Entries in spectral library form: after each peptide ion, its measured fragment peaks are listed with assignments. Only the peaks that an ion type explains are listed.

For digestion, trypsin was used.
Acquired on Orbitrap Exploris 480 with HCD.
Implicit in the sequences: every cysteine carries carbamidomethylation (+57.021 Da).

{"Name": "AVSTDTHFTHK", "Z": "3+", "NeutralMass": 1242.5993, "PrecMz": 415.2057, "peaks": [[110.071, 39, "Imm-H"], [120.080, 4, "Imm-F"], [129.102, 48, "y1-H2O"], [130.086, 20, "y1-NH3"], [143.118, 100, "a2"], [147.113, 26, "y1"], [161.092, 12, "int(ST-CO)"], [171.076, 9, "int(ST-H2O)"], [171.113, 20, "b2"], [187.107, 4, "int(VS)"], [189.086, 10, "int(ST)"], [217.081, 4, "int(TD)"], [239.114, 7, "int(TH)"], [266.161, 6, "y2-H2O"], [284.172, 8, "y2"], [286.103, 5, "int(STD-H2O)"], [304.114, 2, "int(STD)"], [326.172, 2, "y5-H2O++"], [335.176, 5, "y5++"], [367.207, 3, "y3-H2O"], [376.694, 3, "y6-H2O++"], [385.219, 7, "y3"], [385.701, 5, "y6++"], [386.182, 5, "int(THF)"], [434.208, 2, "y7-H2O++"], [443.212, 5, "y7++"], [484.733, 2, "y8-H2O++"], [493.738, 5, "y8++"], [501.210, 2, "int(DTHF)"], [528.246, 6, "y9-H2O++"], [532.286, 9, "y4"], [537.254, 14, "y9++"], [651.330, 3, "y5-H2O"], [669.346, 6, "y5"], [770.391, 5, "y6"], [867.407, 3, "y7-H2O"], [885.421, 9, "y7"]]}
Confidence in the match: 0.99

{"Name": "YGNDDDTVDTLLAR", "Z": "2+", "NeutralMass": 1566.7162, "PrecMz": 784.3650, "peaks": [[136.075, 100, "Imm-Y"], [175.118, 26, "y1"], [193.096, 6, "a2"], [221.091, 14, "b2"], [246.154, 11, "y2"], [335.131, 7, "b3"], [359.238, 12, "y3"], [472.325, 6, "y4"], [573.370, 21, "y5"], [688.395, 36, "y6"], [787.463, 25, "y7"], [888.509, 26, "y8"], [1003.534, 26, "y9"], [1118.560, 22, "y10"], [1233.591, 16, "y11"], [1347.624, 4, "y12"], [1387.634, 5, "y13-NH3"], [1404.648, 14, "y13"]]}
Confidence in the match: 0.99

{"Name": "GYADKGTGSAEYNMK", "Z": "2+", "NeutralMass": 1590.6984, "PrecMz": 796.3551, "peaks": [[129.102, 100, "y1-H2O"], [130.086, 14, "y1-NH3"], [136.075, 47, "Imm-Y"], [147.112, 37, "y1"], [187.071, 4, "int(AD)"], [193.097, 54, "a2"], [221.092, 54, "b2"], [244.129, 27, "int(DK)"], [278.112, 8, "int(YN)"], [278.151, 28, "y2"], [292.129, 22, "b3"], [301.147, 18, "int(DKG)"], [315.163, 6, "int(ADK)"], [350.132, 3, "int(YAD)"], [375.169, 9, "y3-NH3"], [392.196, 21, "y3"], [407.153, 13, "b4"], [517.232, 3, "b5-H2O"], [519.234, 3, "b11++"], [538.225, 5, "y4-NH3"], [555.259, 21, "y4"], [575.252, 3, "b6-NH3"], [592.266, 10, "b6"], [593.280, 23, "y11++"], [641.780, 4, "y12-H2O++"], [650.787, 6, "y12++"], [651.288, 6, "y12++ isotope"], [677.297, 4, "y13-H2O++"], [684.292, 8, "y5"], [686.302, 8, "y13++"], [693.313, 5, "b7"], [750.331, 4, "b8"], [755.326, 7, "y6"], [767.839, 5, "y14++"], [787.342, 8, "p-H2O++"], [842.366, 6, "y7"], [882.360, 3, "y8-NH3"], [899.391, 26, "y8"], [908.407, 10, "b10"], [1000.436, 17, "y9"], [1019.433, 5, "b11-H2O"], [1037.448, 15, "b11"], [1039.451, 9, "y10-H2O"], [1040.432, 8, "y10-NH3"], [1057.458, 67, "y10"], [1185.556, 11, "y11"], [1200.489, 6, "b12"], [1283.554, 4, "y12-NH3"], [1300.598, 11, "y12"], [1314.537, 9, "b13"], [1371.594, 8, "y13"], [1445.567, 3, "b14"]]}
Confidence in the match: 0.99